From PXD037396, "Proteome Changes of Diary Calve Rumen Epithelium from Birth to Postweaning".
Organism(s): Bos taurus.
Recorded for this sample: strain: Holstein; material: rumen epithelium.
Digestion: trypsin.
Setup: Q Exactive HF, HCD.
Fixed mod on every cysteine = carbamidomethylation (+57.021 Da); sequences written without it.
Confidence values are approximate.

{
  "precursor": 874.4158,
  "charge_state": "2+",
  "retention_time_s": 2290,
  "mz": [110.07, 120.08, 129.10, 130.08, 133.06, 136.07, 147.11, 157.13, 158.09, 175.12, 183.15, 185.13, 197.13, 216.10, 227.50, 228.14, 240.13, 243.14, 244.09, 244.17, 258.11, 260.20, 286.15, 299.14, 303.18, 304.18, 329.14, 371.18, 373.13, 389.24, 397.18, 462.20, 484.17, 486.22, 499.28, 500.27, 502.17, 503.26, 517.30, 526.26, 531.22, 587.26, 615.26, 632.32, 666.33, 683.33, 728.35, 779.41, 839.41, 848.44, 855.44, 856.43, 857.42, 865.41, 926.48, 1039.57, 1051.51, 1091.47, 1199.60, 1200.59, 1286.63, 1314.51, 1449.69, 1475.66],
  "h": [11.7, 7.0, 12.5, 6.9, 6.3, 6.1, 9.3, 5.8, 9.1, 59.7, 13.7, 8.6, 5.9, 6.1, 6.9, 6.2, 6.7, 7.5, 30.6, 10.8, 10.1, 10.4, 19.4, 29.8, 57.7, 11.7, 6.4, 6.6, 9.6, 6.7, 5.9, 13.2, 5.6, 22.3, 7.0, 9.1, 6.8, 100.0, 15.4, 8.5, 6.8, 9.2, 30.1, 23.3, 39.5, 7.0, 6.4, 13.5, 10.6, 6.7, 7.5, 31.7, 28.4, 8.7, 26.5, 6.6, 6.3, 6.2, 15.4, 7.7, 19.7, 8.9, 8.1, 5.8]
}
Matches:
1. [Delta:H(2)C(2)]-SGQYSCIFLPEHAGR	highly likely
Theoretical neutral mass: 1746.8148 Da
Precursor mass error: +1.3 ppm
Intensity explained: 38%
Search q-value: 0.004
Matched peaks: 175.12 -> y(1)+; 303.18 -> y(3)+; 666.33 -> y(6)+; 299.14 -> b(3)+; 926.48 -> y(8)+; 1286.63 -> y(11)+; 286.15 -> y(3)-NH3+; 1199.60 -> y(10)+; 779.41 -> y(7)+; 462.20 -> b(4)+; 110.07 -> immonium H; 158.09 -> y(1)-NH3+; 865.41 -> p-H2O++; 1449.69 -> y(12)+; 120.08 -> immonium F; 531.22 -> b(5)-H2O+; 1039.57 -> y(9)+; 136.07 -> immonium Y